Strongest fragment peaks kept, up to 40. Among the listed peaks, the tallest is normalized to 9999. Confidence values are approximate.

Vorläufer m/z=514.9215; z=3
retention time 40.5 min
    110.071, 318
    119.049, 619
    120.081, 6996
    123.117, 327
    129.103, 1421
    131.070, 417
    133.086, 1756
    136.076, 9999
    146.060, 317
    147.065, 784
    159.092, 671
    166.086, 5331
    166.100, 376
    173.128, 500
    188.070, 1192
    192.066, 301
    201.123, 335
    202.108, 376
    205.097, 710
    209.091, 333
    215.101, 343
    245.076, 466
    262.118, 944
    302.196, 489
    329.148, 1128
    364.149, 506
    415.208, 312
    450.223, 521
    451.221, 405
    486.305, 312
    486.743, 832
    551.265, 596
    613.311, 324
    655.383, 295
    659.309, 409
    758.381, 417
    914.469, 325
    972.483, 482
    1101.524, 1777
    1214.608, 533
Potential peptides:
- KTYHEVVDEIYF [very strong]
Mods: none
Precursor mass error: +1.6 ppm
Share of listed intensity explained: 67%
Matched peaks: 110.071 is immonium H, 120.081 is immonium F, 136.076 is immonium Y, 166.086 is y1, 215.101 is int. VD, 245.076 is int. DE, 329.148 is y2, 486.743 is b8++, 551.265 is b9++, 659.309 is b5, 758.381 is b6, 972.483 is b8, 1101.524 is b9, 1214.608 is b10

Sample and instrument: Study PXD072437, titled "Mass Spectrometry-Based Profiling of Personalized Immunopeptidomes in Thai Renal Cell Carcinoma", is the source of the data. organism=Homo sapiens. Experimental condition: material: kidney tumour tissue; clinical group: renal cell carcinoma; extract: HLA class I immunopeptides (W6/32 immunoprecipitation); fraction: 6. Enzyme: none (no digestion step). Instrument used: Q Exactive HF.